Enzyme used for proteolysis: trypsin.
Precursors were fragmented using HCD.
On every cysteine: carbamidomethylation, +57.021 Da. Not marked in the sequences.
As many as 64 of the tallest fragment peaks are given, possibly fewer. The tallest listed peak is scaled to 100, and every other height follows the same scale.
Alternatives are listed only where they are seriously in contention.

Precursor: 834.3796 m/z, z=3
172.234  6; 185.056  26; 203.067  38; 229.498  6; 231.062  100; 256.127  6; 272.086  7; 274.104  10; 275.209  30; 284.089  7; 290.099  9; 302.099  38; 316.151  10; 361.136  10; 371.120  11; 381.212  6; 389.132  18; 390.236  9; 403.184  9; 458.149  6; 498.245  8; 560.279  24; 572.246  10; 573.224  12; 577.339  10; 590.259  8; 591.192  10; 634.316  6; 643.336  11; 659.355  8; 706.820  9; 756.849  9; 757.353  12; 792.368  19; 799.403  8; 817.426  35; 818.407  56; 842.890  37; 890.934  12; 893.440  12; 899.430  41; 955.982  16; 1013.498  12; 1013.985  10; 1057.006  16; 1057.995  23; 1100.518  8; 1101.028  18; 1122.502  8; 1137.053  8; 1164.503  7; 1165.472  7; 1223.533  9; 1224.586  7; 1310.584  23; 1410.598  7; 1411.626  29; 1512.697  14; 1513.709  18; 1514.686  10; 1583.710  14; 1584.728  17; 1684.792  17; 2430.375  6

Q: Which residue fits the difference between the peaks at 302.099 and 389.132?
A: The residue matching the gap of 87.033 is serine (S), residue mass 87.032.

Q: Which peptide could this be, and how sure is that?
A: DDASSDILTATTSTNDMKDEDKK
Chance of being right: 0.99

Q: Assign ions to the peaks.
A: y2 at 275.209; y3 at 390.236; y5 at 634.316; y7 at 893.440; y9 at 1122.502; y10 at 1223.533; y11 at 1310.584; y12 at 1411.626; y13 at 1512.697; y13++ at 756.849; y14 at 1583.710; y14++ at 792.368; y15 at 1684.792; y15++ at 842.890; y16++ at 899.430; y17++ at 955.982; y18++ at 1013.498; y19++ at 1057.006; y20++ at 1100.518; b2 at 231.062; b3 at 302.099; b4 at 389.132; b6 at 591.192; y16-NH3++ at 890.934; b3-H2O at 284.089; b4-H2O at 371.120; b5-H2O at 458.149; a2 at 203.067; a3 at 274.104; a4 at 361.136; int SSD-H2O at 272.086; int SSD at 290.099; int SDI at 316.151; int SSDI at 403.184; y13++ M+1 at 757.353; y20++ M+1 at 1101.028; y13 M+1 at 1513.709